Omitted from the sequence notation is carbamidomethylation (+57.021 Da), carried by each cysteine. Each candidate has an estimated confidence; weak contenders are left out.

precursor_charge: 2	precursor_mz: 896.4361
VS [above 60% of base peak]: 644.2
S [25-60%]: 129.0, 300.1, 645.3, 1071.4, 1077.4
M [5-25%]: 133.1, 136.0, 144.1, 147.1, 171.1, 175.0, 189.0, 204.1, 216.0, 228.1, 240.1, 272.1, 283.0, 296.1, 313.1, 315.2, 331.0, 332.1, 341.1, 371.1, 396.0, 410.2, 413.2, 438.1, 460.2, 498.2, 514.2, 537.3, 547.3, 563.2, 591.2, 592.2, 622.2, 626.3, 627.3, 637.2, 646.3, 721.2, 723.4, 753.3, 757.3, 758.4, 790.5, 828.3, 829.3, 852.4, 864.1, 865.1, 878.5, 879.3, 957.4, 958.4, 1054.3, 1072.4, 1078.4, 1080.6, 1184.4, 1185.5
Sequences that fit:
1. VACYNLNEALPSGANAK: 90%
PTMs: only the fixed ones | Elemental formula: C76H122N22O26S | Monoisotopic mass: 1790.8621 Da | Share of listed intensity explained: 44% | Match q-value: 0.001 | Protein match: Uncharacterized protein (A0A913Y0X8) | Protein's organism: Exaiptasia diaphana | Observed mass: 1790.858 Da | Residues whose order the peaks leave open: V1-A2, Y4-N5, G13-A14, N15-A16
Fragment assignments:
m/z 129.0: y1-H2O
m/z 136.0: Imm-Y
m/z 147.1: y1
m/z 171.1: b2
m/z 313.1: b3-H2O
m/z 331.0: b3
m/z 332.1: y3
m/z 460.2: y5
m/z 547.3: y6
m/z 591.2: b5-NH3
m/z 626.3: y7-H2O
m/z 644.2: y7
m/z 645.3: y7 iso1
m/z 721.2: b6
m/z 757.3: y8
m/z 828.3: y9
m/z 829.3: y9 iso1
m/z 957.4: y10
m/z 1071.4: y11
m/z 1072.4: y11 iso1
m/z 1184.4: y12

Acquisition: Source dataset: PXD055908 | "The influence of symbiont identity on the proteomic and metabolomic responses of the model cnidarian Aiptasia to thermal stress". The sample originates from Exaiptasia diaphana. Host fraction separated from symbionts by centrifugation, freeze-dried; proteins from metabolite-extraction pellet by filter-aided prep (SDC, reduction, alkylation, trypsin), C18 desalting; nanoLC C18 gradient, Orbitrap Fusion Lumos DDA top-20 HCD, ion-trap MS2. Experimental condition: material: host tissue fraction (symbionts removed). The proteins underwent trypsin digestion. Tandem mass spectra were obtained on Orbitrap Fusion Lumos by means of HCD fragmentation. The fragment scans are low resolution (about ±0.5 m/z).